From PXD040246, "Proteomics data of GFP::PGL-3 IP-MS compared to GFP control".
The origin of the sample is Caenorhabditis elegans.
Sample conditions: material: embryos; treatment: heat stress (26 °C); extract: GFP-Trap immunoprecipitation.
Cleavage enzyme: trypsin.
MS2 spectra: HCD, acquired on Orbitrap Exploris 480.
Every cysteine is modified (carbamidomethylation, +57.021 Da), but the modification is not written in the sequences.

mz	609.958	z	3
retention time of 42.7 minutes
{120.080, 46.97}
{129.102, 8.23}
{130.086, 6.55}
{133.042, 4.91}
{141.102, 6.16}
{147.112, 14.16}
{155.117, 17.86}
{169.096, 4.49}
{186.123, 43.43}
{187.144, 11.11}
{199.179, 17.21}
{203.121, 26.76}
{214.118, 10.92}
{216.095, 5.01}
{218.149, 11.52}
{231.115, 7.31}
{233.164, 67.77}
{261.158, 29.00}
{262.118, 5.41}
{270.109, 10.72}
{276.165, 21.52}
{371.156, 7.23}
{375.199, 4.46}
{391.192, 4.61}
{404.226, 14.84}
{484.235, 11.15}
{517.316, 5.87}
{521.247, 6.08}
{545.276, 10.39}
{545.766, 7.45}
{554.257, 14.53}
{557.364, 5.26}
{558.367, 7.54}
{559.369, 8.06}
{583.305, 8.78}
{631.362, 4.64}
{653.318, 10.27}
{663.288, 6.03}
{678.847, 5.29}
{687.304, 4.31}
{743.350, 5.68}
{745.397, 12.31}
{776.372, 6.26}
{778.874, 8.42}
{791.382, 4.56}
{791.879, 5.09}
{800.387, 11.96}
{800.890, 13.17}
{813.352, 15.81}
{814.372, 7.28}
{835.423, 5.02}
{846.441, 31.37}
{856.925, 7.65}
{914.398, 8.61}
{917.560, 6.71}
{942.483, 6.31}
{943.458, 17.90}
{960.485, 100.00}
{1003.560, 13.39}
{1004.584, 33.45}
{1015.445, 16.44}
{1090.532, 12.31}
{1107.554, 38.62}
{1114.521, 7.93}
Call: VMPGDTLVTTCVYDTR
How sure: high, 90%
Mods: only the fixed ones
Calculated mass: 1826.8543 Da
Bond coverage: 9 of 15
Species: Caenorhabditis elegans
Order not fixed by the main ion series: V1-M2, P3-L7, T15-R16
Assigned peaks:
* 203.121 = a2
* 276.165 = y2
* 1015.445 = y8
* 813.352 = y6
* 554.257 = y4
* 653.318 = y5
* 914.398 = y7
* 1114.521 = y9
* 231.115 = b2
* 133.042 = imm(C(cam))
* 391.192 = y3